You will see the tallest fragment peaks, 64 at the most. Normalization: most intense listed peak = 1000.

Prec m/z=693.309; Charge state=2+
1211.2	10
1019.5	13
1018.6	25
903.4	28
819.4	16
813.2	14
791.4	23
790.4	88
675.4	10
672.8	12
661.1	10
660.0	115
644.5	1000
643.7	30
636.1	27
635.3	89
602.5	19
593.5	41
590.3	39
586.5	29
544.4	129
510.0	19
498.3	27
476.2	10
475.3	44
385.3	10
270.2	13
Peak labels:
prec-98^2	644.5
y9-98^2	544.4
y6	790.4
y3	475.3
y9^2	593.5
y4	590.3
y7	903.4
b5-98	498.3
y8	1018.6
y6 isotope	791.4
y8 isotope	1019.5
b3-98	270.2
y3 isotope	476.2
b4-98	385.3
Best match: SLS[Phospho]DISLDYHR
Estimated probability: 98%
Chemical formula: C56H89N16O23P; Share of listed intensity explained: 79%; Cleavages seen: 6 of 10; Observed mass: 1384.603 Da; Order taken from the database: S1-L2, S6-L7, Y9-R11

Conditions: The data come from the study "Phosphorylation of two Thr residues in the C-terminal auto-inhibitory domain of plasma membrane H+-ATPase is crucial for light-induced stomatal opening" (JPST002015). Derived from Arabidopsis thaliana. Protease used: trypsin. Spectra were acquired on LTQ Orbitrap. The fragment scans are low resolution (about ±0.5 m/z).